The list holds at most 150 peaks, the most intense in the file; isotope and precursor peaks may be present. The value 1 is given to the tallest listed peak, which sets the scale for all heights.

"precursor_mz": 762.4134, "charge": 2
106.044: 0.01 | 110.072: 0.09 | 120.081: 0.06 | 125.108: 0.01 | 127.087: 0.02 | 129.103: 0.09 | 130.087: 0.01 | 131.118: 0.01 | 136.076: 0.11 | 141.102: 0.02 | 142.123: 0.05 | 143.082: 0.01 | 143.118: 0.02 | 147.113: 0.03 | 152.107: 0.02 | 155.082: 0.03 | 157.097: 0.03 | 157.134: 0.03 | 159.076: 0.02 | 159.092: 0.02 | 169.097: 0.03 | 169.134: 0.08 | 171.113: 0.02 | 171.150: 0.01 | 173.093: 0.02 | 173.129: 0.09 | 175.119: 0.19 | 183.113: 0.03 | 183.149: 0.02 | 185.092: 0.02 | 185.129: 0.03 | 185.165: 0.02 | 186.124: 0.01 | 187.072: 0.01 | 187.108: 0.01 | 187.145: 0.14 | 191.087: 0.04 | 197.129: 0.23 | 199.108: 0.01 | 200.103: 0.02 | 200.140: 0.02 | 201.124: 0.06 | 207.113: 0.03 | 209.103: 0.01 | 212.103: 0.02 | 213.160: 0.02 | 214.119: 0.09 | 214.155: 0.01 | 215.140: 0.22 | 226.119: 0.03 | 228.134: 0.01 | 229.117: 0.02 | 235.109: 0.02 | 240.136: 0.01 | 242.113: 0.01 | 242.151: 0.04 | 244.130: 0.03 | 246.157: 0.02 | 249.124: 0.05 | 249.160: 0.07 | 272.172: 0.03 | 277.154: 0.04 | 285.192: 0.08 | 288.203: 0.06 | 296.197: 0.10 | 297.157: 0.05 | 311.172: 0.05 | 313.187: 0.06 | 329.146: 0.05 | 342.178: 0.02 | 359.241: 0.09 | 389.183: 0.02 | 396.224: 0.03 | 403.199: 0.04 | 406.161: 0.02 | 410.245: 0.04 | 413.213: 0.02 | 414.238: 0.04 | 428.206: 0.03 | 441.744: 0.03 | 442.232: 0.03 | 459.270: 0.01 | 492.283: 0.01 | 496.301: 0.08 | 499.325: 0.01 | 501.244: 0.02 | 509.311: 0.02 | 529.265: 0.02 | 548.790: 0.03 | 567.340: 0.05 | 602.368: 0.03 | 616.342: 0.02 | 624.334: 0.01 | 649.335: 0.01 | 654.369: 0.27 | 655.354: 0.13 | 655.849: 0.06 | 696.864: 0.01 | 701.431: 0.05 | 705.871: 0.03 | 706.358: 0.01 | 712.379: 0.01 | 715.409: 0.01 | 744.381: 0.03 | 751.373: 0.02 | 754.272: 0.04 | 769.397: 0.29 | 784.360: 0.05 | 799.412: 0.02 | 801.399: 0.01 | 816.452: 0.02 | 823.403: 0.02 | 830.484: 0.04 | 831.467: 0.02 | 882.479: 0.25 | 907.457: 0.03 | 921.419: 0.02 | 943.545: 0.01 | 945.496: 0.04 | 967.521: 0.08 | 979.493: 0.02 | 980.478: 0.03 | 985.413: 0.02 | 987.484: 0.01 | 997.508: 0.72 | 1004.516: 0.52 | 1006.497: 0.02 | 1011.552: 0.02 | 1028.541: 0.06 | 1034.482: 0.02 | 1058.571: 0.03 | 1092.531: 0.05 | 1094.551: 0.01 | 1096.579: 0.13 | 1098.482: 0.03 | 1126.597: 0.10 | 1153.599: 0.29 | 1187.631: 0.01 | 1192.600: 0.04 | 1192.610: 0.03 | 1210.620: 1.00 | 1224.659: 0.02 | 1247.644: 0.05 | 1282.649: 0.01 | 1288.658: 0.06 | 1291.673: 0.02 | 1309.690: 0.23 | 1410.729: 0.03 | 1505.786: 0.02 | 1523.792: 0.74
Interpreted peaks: 175.12 = y_1+, 288.20 = y_2+, 359.24 = y_3+, 496.30 = y_4+, 567.34 = y_5+, 654.37 = y_6+, 769.40 = y_7+, 882.48 = y_8+, 441.74 = y_8++, 997.51 = y_9+, 1096.58 = y_10+, 548.79 = y_10++, 1153.60 = y_11+, 1210.62 = y_12+, 1309.69 = y_13+, 655.35 = y_13++, 1410.73 = y_14+, 705.87 = y_14++, 215.14 = b_2+, 979.49 = y_9-H2O+, 980.48 = y_9-NH3+, 1192.61 = y_12-H2O+, 1291.67 = y_13-H2O+, 696.86 = y_14-H2O++, 197.13 = b_2-H2O+, 296.20 = b_3-H2O+, 410.25 = b_5-H2O+, 509.31 = b_6-H2O+, 624.33 = b_7-H2O+, 187.15 = a_2+, 129.10 = VG-CO internal, 157.10 = VG internal, 157.13 = AL-CO internal, 159.08 = SA internal, 173.13 = TV-CO internal, 183.11 = TV-H2O internal, 185.13 = AL internal, 201.12 = TV internal, 209.10 = AH internal, 214.12 = VGG internal, 229.12 = DL internal, 313.19 = VGGV internal, 329.15 = GGVD internal, 110.07 = imm H
Proposed peptide: LTVGGVDLDSAHALR
Confidence in the match: 99%
Theoretical neutral mass: 1522.8104 Da
Backbone bonds with an ion: 14 of 14
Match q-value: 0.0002
Protein: CDP-glycerol:poly(Glycerophosphate) glycerophosphotransferase (tagF1, A0ABY3Z5T2)
Organism: Streptomyces rimosus
Order not shown by the fragments: none

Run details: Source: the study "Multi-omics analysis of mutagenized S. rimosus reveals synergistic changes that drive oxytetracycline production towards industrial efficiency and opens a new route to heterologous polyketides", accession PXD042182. Taxon: Streptomyces rimosus subsp. rimosus. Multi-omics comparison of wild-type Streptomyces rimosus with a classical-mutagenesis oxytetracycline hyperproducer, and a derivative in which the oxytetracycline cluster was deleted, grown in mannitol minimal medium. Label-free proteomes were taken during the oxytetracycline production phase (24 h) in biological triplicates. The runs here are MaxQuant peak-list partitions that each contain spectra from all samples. Recorded for this sample: material: cells. The enzyme used for digestion was trypsin. Measurements were performed with Q Exactive HF as the instrument. Fragment peaks have been charge-reduced to 1+ wherever their charge could be determined.